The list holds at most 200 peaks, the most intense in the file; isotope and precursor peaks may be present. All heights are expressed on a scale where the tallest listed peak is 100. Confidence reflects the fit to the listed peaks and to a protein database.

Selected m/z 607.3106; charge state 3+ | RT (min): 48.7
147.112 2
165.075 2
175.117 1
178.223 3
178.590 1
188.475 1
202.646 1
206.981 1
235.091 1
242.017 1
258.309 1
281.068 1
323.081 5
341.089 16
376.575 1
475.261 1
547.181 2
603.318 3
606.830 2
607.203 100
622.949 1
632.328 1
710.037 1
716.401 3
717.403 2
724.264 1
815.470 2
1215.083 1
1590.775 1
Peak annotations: y1 +R 175.117, y4 +SNV 475.261, y5 +Q 603.318, y6 +L 716.401, y7 +V 815.470, y6 13C 717.403
Best match: AFDELSADGVVLQSNVR
Confidence: very likely
Modified residues: none | Molecular formula: C78H126N22O28 | Monoisotopic mass: 1818.9112 Da | Share of listed intensity explained: 7% | Protein: Amidohydrolase 2 (MSMEG_4043, A0QZJ1) | Protein positions: 114-130 | Neutral mass: 1818.910 Da

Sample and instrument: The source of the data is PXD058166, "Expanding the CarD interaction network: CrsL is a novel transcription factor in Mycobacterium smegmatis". Source organism: Mycolicibacterium smegmatis. Conditions of this sample: material: cells; genotype: CarD-FLAG; treatment: anhydrotetracycline induction; dose: 1 ng/mL anhydrotetracycline; time: stationary phase (24 h); medium: Middlebrook 7H9 with 0.2% glycerol and 0.05% Tween 80; extract: anti-FLAG immunoprecipitation eluate. The protease used was trypsin. The instrument in this experiment was Orbitrap Fusion Lumos; ions were fragmented by HCD.